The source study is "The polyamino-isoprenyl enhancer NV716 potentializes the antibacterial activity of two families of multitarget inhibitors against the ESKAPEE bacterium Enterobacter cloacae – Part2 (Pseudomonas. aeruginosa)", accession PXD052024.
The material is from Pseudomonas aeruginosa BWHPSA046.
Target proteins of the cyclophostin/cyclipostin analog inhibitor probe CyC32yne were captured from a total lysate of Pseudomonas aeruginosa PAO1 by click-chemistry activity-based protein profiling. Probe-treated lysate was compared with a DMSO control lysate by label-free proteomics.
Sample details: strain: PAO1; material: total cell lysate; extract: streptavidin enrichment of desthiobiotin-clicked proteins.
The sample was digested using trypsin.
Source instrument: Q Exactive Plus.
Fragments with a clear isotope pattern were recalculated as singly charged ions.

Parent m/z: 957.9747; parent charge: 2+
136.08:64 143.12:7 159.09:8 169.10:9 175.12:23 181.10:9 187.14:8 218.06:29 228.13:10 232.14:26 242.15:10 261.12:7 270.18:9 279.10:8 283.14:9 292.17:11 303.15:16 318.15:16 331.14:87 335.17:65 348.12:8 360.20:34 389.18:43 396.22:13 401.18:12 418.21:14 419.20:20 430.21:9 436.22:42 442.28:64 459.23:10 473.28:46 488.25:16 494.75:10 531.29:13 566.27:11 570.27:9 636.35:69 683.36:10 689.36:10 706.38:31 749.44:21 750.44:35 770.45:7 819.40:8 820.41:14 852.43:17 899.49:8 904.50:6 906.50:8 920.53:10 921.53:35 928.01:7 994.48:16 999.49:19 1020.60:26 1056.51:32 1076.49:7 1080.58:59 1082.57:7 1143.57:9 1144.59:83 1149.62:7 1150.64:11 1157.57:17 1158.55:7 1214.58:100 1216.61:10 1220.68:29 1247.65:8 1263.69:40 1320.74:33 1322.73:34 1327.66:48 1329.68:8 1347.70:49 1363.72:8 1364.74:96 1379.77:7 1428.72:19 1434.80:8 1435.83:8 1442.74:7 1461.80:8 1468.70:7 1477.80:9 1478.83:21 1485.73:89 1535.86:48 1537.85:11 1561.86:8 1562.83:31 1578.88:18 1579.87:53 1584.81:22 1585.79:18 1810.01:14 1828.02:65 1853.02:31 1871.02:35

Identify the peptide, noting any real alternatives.
C(cam)GIVGTLGTGFYGALESGR, 99%

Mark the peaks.
y1 175.12
y2 232.14
y7 689.36
y8 852.43
y9 999.49
y10 1056.51
y11 1157.57
y12 1214.58
y13 1327.66
y14 1428.72
y15 1485.73
y16 1584.81
b2 218.06
b3 331.14
b4 430.21
y15-NH3 1468.70
b6-H2O 570.27
b7-H2O 683.36
a3 303.15
internal GAL 242.15
internal GIV 270.18
Y immonium 136.08

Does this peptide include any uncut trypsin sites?
No.

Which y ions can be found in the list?
y1, y2, y7, y8, y9, y10, y11, y12, y13, y14, y15 and y16.